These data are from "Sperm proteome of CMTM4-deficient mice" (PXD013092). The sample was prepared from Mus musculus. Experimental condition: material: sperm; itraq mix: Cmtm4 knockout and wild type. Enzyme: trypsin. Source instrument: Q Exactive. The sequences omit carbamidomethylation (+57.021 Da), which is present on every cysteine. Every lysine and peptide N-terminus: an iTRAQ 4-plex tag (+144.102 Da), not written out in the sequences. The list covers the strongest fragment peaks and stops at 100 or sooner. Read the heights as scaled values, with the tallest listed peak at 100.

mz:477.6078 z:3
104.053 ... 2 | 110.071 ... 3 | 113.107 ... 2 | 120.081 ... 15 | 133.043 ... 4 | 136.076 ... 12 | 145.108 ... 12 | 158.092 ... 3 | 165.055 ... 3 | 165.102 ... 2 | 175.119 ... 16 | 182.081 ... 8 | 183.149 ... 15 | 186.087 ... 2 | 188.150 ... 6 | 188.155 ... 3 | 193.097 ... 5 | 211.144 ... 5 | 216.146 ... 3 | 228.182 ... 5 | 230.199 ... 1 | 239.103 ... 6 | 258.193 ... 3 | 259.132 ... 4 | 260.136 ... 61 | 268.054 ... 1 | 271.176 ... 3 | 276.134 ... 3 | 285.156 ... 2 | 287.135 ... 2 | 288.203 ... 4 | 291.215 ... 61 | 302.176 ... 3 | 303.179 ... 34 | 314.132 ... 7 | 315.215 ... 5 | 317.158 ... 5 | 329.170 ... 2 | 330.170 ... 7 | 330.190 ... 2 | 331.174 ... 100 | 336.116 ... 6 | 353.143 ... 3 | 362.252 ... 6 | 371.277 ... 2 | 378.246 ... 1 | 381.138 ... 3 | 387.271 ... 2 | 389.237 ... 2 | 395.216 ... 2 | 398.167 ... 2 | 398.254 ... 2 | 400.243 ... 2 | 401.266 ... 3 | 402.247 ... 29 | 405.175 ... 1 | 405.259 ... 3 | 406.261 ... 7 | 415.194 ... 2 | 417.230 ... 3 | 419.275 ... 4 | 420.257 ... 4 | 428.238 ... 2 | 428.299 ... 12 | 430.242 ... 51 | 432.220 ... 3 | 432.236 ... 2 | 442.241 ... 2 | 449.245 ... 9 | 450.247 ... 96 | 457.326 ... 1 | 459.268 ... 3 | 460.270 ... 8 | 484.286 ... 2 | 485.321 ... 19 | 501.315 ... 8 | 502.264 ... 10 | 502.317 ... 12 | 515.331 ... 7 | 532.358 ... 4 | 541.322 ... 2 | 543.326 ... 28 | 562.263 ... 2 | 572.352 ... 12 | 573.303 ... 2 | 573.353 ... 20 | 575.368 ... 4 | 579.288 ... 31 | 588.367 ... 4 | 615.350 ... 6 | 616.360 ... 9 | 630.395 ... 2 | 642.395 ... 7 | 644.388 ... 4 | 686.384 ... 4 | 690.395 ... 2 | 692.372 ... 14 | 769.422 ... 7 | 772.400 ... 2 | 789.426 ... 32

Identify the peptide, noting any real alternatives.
{"DGLIVPIFQER": 0.99}

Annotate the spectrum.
[(175.119, "y1"), (432.220, "y3"), (579.288, "y4"), (692.372, "y5"), (789.426, "y6"), (395.216, "y6++"), (260.136, "b1"), (317.158, "b2"), (430.242, "b3"), (543.326, "b4"), (642.395, "b5"), (158.092, "y1-NH3"), (287.135, "y2-NH3"), (415.194, "y3-NH3"), (562.263, "y4-NH3"), (772.400, "y6-NH3"), (402.247, "a3"), (515.331, "a4"), (405.175, "int. FQE"), (120.081, "imm(F)"), (145.108, "intact tag")]